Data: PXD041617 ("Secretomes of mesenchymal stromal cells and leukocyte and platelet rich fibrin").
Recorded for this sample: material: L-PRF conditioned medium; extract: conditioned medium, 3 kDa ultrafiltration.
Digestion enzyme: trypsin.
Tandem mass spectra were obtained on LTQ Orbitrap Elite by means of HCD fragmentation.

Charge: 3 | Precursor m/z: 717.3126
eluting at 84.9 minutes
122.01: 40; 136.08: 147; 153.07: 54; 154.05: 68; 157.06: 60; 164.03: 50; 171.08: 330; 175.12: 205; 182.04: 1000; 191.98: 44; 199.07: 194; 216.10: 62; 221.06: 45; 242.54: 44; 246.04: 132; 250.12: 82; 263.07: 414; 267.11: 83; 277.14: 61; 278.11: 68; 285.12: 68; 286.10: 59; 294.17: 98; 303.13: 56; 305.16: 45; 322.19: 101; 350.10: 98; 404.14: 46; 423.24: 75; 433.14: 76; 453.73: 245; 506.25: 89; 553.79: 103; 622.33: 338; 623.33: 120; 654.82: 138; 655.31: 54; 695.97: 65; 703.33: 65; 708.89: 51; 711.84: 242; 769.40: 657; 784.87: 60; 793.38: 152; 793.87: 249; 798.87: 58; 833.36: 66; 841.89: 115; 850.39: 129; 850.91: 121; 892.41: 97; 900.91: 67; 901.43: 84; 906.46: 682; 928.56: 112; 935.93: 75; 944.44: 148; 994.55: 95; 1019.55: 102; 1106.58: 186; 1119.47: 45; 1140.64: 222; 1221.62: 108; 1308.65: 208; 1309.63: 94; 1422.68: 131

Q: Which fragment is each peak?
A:
y1 +R: 175.12
y2 +F: 322.19
y5 +SNV: 622.33
y6 +F: 769.40
y7 +H: 906.46
y7^2: 453.73
y8 +L: 1019.55
y9 +S: 1106.58
y9^2: 553.79
y10 +D: 1221.62
y11 +S: 1308.65
y11^2: 654.82
y12 +N: 1422.68
y12^2: 711.84
y13^2 +Y: 793.38
y14^2 +N: 850.39
y15^2 +T: 900.91
y16^2 +S: 944.44
b2 +DM(ox): 263.07
b3 +S: 350.10
y2-NH3: 305.16
y12-NH3^2: 703.33
y13-NH3^2: 784.87
y14-NH3^2: 841.89
y15-NH3^2: 892.41
y16-NH3^2: 935.93
b2-CH4SO: 199.07
b3-CH4SO: 286.10
b4-H2O: 433.14
internal-TN: 216.10
internal-NY-CO: 250.12
internal-NY: 278.11
Y immonium: 136.08
y13^2 M+1: 793.87

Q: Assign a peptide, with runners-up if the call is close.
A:
- DM(ox)STNYNSDSLHFSNVFR	99%

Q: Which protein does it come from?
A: Apolipoprotein B-100 (APOB, P04114), residues 1880 to 1897.

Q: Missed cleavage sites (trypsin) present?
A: It has none.

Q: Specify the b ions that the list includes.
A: b2 and b3.

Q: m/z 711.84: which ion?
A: The ion y12^2 gives the peak at m/z 711.84; it corresponds to the last 12 residues (NSDSLHFSNVFR), charge 2+.